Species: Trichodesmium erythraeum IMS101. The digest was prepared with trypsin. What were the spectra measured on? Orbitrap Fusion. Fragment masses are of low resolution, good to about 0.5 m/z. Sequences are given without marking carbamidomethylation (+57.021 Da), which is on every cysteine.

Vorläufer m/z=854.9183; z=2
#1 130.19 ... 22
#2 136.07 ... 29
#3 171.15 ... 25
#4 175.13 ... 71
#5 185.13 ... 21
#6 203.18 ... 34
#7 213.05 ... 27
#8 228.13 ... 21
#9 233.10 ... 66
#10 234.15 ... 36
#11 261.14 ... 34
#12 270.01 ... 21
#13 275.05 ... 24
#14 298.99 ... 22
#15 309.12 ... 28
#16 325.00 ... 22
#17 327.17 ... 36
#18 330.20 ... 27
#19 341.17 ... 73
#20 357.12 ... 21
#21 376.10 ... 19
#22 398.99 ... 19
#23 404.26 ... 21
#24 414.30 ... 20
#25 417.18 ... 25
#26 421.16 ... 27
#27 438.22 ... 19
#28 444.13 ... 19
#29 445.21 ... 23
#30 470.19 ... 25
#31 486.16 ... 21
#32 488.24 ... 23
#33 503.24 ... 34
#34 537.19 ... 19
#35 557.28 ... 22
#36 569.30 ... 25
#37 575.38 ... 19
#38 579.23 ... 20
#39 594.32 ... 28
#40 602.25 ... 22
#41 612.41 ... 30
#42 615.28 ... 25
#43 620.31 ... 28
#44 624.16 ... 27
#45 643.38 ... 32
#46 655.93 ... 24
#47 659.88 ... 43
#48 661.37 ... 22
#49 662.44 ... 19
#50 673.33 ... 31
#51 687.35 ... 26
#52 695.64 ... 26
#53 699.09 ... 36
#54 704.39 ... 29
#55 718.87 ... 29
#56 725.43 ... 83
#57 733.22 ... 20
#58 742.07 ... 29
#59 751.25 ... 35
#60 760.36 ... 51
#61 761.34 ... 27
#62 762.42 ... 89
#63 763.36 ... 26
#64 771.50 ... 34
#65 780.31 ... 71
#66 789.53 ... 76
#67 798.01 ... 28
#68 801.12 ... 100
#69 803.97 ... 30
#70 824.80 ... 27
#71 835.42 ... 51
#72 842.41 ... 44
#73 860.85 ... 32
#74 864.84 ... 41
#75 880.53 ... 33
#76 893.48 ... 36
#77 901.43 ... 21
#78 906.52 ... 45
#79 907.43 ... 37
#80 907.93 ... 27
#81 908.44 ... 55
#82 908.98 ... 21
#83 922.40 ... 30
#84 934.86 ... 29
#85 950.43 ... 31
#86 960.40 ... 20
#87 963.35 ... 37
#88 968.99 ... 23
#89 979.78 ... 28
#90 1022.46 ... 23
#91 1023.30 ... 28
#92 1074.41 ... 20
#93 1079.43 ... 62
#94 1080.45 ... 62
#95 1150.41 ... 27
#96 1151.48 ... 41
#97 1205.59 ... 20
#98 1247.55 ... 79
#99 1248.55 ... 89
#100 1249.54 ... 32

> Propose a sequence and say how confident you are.
LFSNPAGDFGSLVNDR
Confidence: 99%

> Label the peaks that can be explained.
175.13: y1
404.26: y3
503.24: y4
760.36: y7
907.43: y8
1022.46: y9
1079.43: y10
1150.41: y11
1247.55: y12
261.14: b2
687.35: b7
486.16: y4-NH3
330.20: b3-H2O
444.13: b4-H2O
445.21: b4-NH3
233.10: a2
602.25: a6
761.34: y7 M+1